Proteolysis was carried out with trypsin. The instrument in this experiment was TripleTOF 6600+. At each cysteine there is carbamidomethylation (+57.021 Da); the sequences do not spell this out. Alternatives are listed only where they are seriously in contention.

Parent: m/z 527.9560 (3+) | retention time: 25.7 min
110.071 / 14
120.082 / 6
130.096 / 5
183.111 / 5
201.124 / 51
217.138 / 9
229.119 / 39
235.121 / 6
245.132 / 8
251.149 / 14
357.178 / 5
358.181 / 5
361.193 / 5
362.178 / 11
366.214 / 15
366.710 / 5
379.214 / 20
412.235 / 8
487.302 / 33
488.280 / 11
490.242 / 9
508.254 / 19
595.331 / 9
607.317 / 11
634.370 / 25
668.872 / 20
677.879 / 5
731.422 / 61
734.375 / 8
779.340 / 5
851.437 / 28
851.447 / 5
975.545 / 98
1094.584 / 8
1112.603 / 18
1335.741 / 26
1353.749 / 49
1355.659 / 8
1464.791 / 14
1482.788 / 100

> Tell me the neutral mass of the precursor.
1580.846 Da, which is the difference m/z − 1.00728 multiplied by 3.

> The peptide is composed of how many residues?
It has 13 residues.

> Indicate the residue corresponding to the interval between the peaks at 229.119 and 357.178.
Spacing 128.059 -> glutamine (Q), residue mass 128.059.

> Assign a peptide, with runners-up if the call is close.
VEQLHPFPFAQLR
P(correct): 99%

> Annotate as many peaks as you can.
y12 1482.788, y8 975.545, y6 731.422, a2 201.124, y11 1353.749, b2 229.119, y4 487.302, b7 851.437, y5 634.370, int EQLH 508.254, y9 1112.603, y6++ 366.214, int LH 251.149, y12-H2O 1464.791, immonium H 110.071, b5 607.317, y8++ 488.280, int PF 245.132, int HP 235.121, immonium F 120.082, b3 357.178

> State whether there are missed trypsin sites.
No missed cleavages.